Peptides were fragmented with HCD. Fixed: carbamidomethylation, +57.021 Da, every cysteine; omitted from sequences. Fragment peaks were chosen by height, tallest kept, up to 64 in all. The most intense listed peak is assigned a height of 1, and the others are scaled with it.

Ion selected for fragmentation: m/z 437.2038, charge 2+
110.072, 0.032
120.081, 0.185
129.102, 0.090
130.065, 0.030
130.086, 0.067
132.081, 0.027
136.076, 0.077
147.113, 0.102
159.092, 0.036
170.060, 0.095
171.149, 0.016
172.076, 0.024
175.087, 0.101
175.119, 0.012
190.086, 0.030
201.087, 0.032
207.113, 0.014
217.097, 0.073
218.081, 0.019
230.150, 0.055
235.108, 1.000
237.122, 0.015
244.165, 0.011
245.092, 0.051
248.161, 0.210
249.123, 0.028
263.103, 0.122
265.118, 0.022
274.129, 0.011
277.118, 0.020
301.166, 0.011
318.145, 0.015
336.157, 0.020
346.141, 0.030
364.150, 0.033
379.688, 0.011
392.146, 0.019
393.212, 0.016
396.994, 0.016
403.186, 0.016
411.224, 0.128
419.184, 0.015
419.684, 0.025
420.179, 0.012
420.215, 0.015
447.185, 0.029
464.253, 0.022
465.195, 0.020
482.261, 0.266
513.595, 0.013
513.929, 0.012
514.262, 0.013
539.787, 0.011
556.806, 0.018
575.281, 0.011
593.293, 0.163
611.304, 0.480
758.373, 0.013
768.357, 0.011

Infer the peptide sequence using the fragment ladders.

A neutral mass of 872.393 Da follows from the precursor at m/z 437.2038 with charge 2+.

y ions: C-terminus first, starting mass water plus a proton (19.018):
y1 147.113: +128.095 = K
y2 248.161: +101.048 = T
y3 411.224: +163.063 = Y
y4 482.261: +71.037 = A
y5 611.304: +129.043 = E
y6 758.373: +147.069 = F
Delta mass, final y ion to intact peptide (MH+): 115.03 = D

Reading from the N-terminal end, the b series starts at a proton (1.007):
b2 263.103: +262.096 = a gap (could be D + F, or M + M, in either order)
b3 392.146: +129.043 = E

Answer: the peptide is DFEAYTK, with calculated mass 872.392 Da.

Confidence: 0.99
Identified fragments:
m/z 120.08: Imm-F
m/z 129.10: y1-H2O
m/z 130.09: y1-NH3
m/z 136.08: Imm-Y
m/z 147.11: y1
m/z 201.09: int. EA
m/z 230.15: y2-H2O
m/z 235.11: a2
m/z 237.12: int. YT-CO
m/z 245.09: b2-H2O
m/z 248.16: y2
m/z 249.12: int. FE-CO
m/z 263.10: b2
m/z 265.12: int. YT
m/z 277.12: int. FE
m/z 318.15: int. AYT-H2O
m/z 336.16: int. AYT
m/z 364.15: a3
m/z 379.69: y6²⁺
m/z 392.15: b3
m/z 393.21: y3-H2O
m/z 411.22: y3
m/z 464.25: y4-H2O
m/z 465.20: int. EAYT
m/z 482.26: y4
m/z 593.29: y5-H2O
m/z 611.30: y5
m/z 758.37: y6